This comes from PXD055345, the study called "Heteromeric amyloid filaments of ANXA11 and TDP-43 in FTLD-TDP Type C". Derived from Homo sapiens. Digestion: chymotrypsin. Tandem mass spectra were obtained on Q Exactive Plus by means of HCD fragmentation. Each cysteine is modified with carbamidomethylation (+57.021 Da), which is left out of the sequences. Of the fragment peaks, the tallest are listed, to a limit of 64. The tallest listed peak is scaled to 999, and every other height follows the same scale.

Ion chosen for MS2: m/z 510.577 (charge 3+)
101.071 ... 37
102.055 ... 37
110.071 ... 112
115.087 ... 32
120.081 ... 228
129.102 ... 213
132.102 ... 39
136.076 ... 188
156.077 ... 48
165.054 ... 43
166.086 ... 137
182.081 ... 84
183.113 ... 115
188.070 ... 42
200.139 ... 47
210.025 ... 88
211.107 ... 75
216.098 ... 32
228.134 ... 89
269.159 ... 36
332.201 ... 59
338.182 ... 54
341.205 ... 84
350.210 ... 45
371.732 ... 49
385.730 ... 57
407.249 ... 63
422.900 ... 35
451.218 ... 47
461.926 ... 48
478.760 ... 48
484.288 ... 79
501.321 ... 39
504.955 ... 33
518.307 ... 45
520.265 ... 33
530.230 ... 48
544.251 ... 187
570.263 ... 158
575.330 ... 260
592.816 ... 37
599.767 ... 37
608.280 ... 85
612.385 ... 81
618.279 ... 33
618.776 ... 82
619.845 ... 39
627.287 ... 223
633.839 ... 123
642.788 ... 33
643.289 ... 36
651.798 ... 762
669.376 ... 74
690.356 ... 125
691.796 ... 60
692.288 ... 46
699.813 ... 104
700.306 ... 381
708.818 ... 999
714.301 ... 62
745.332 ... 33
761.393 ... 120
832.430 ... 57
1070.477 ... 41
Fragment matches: [(182.081, "y1+ +Y"), (338.182, "y2+ +R"), (745.332, "y5+ +FME"), (451.218, "y6++ +R"), (544.251, "y8++ +GE"), (608.280, "y9++ +Q"), (651.798, "y10++ +S"), (708.818, "y11++ +N"), (228.134, "b2+ +IN"), (1070.477, "y8-NH3+"), (599.767, "y9-NH3++"), (642.788, "y10-H2O++"), (643.289, "y10-NH3++"), (699.813, "y11-H2O++"), (700.306, "y11-NH3++"), (211.107, "b2-NH3+"), (200.139, "a2+"), (216.098, "int(SQ)"), (101.071, "immonium Q"), (102.055, "immonium E"), (120.081, "immonium F"), (136.076, "immonium Y")]
Sequence: INSQGERFMERY
Certainty: confident
Mods: none | Calculated monoisotopic mass: 1528.7093 Da | Protein: Succinate dehydrogenase [ubiquinone] flavoprotein subunit, mitochondrial (SDHA, P31040) | Species: Homo sapiens | Neutral mass: 1528.709 Da | Order not shown by the fragments: G5-E6, F8-E10
Looks chimeric with: IRVDKSAADGPRVF, charge 3, m/z 510.95; its peaks: y1+ 166.086, b4+ 484.288, y4+ 518.307, y5+ 575.330, b5+ 612.385, y6+ 690.356, y7+ 761.393, y8+ 832.430